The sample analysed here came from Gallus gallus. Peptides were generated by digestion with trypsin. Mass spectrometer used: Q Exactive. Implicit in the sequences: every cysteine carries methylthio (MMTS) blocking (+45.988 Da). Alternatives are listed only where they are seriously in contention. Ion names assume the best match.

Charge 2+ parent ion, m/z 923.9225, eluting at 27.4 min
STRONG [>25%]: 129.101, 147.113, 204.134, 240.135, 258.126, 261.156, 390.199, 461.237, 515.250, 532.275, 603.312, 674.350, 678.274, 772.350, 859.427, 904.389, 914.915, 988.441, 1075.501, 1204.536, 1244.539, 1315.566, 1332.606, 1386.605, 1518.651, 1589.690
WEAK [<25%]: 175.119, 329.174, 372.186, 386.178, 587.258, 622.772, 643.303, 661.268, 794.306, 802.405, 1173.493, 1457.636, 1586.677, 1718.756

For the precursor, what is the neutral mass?
It comes to 1845.830 Da, via (m/z − 1.00728) × 2.

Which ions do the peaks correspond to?
147.113: y1, 204.134: y2, 261.156: y3, 390.199: y4, 461.237: y5, 532.275: y6, 603.312: y7, 674.350: y8, 802.405: y10, 859.427: y11, 1075.501: y13, 1204.536: y14, 1332.606: y16, 1518.651: y18, 1589.690: y19, 1718.756: y20, 515.250: b5, 643.303: b7, 772.350: b8, 988.441: b10, 1173.493: b13, 587.258: b13^2, 1244.539: b14, 622.772: b14^2, 1315.566: b15, 1386.605: b16, 1457.636: b17, 1586.677: b18, 129.101: y1-H2O, 372.186: y4-H2O, 240.135: b2-H2O, 914.915: parent-H2O^2

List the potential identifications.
{"KEAGEGAESEGGAAAAAEGGK": 0.99}

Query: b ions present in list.
b5, b7, b8, b10, b13, b14, b15, b16, b17 and b18.

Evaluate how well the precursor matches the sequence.
With a calculated m/z of 923.9243, the error comes to -2.0 ppm.

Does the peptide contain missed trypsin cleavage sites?
The number of missed sites is 1: after K1.